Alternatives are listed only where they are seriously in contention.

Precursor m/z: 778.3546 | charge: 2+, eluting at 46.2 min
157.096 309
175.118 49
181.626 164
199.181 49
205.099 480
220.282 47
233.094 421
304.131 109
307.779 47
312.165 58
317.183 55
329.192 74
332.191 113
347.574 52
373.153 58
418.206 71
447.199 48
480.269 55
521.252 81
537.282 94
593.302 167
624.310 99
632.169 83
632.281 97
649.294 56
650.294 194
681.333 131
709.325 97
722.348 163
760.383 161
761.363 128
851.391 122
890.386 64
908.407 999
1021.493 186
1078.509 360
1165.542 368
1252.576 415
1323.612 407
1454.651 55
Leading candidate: TMASSGIGEETYGPR
Assignment confidence: near certain
Chemical formula: C64H102N18O25S
Calculated mass: 1554.6984 Da
Mass error: -2.4 ppm
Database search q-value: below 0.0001
Order not shown by the fragments: T11-Y12, G13-P14
Ions assigned:
157.096 309 ?
175.118 49 y1
181.626 164 ?
199.181 49 ?
205.099 480 a2
220.282 47 ?
233.094 421 b2
304.131 109 b3
307.779 47 ?
312.165 58 y3-NH3
317.183 55 ?
329.192 74 y3
332.191 113 ?
347.574 52 ?
373.153 58 b4-H2O
418.206 71 ?
447.199 48 ?
480.269 55 ?
521.252 81 ?
537.282 94 ?
593.302 167 y5
624.310 99 ?
632.169 83 ?
632.281 97 ?
649.294 56 ?
650.294 194 ?
681.333 131 ?
709.325 97 ?
722.348 163 y6
760.383 161 ?
761.363 128 ?
851.391 122 y7
890.386 64 y8-H2O
908.407 999 y8
1021.493 186 y9
1078.509 360 y10
1165.542 368 y11
1252.576 415 y12
1323.612 407 y13
1454.651 55 y14

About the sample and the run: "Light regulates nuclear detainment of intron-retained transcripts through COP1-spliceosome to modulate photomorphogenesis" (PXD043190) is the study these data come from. The sample was taken from Arabidopsis thaliana. Sample details: genotype: DCS2 overexpression (YFP tag); treatment: immunoprecipitation bait DCS2 (YFP tag). Protein digestion was performed with trypsin. The mass spectrometer used was Orbitrap Fusion, with HCD as the fragmentation method.